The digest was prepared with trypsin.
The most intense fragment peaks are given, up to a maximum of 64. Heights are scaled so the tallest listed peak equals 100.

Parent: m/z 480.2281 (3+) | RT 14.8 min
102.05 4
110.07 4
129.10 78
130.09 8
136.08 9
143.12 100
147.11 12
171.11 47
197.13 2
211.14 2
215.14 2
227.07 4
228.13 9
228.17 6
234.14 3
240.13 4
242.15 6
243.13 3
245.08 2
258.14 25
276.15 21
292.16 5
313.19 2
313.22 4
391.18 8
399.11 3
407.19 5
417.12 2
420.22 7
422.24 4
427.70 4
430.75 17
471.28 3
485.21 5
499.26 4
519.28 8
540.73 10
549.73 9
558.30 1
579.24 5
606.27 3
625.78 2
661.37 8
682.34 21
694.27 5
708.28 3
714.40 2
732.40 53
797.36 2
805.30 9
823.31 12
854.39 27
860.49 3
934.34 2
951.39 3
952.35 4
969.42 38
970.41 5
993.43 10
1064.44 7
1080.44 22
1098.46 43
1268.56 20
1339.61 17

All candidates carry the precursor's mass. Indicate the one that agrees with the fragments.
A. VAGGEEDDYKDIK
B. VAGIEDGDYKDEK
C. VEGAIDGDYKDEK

B, sequence VAGIEDGDYKDEK. Per candidate, the matched b and y ions number 7 for A, 17 for B and 11 for C.

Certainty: very high
Fragment annotation:
- 102.05: imm(E)
- 129.10: y1-H2O+
- 130.09: y1-NH3+
- 136.08: imm(Y)
- 143.12: a2+
- 147.11: y1+
- 171.11: b2+
- 215.14: int. IE-CO
- 227.07: int. ED-H2O
- 228.13: b3+
- 242.15: int. AGI
- 243.13: int. IE
- 245.08: int. ED
- 258.14: y2-H2O+
- 276.15: y2+
- 292.16: int. YK
- 391.18: y3+
- 407.19: int. DYK
- 417.12: int. EDGD
- 427.70: y7++
- 485.21: y8++
- 519.28: y4+
- 540.73: y9-H2O++
- 549.73: y9++
- 606.27: y10++
- 625.78: y11-H2O++
- 682.34: y5+
- 797.36: y6+
- 854.39: y7+
- 969.42: y8+
- 1080.44: y9-H2O+
- 1098.46: y9+
- 1268.56: y11+
- 1339.61: y12+